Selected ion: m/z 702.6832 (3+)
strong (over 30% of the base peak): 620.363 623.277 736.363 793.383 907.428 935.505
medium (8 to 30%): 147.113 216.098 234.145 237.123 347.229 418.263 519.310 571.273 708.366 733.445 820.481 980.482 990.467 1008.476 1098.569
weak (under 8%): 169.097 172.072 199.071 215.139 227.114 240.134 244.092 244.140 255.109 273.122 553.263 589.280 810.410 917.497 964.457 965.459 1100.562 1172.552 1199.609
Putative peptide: SRYSELGNTYN(+0.98)SITTALSK
Chance of being right: 0.99
Modified residues: deamidation on N11
Mass error: +0.0 ppm
Matched intensity: 86%
Precursor neutral mass: 2105.028 Da
Interpreted peaks:
147.11 y1
234.15 y2
347.23 y3
418.26 y4
519.31 y5
620.36 y6
733.45 y7
820.48 y8
935.51 y9
1098.57 y10
1199.61 y11
244.14 b2
623.28 b5
736.36 b6
793.38 b7
907.43 b8
1008.48 b9
917.50 y9-H2O
227.11 b2-NH3
990.47 b9-H2O
708.37 a6
980.48 a9
172.07 internal GN
215.14 internal IT
216.10 internal NT
255.11 internal GNT-H2O
273.12 internal GNT

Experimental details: Digested with trypsin.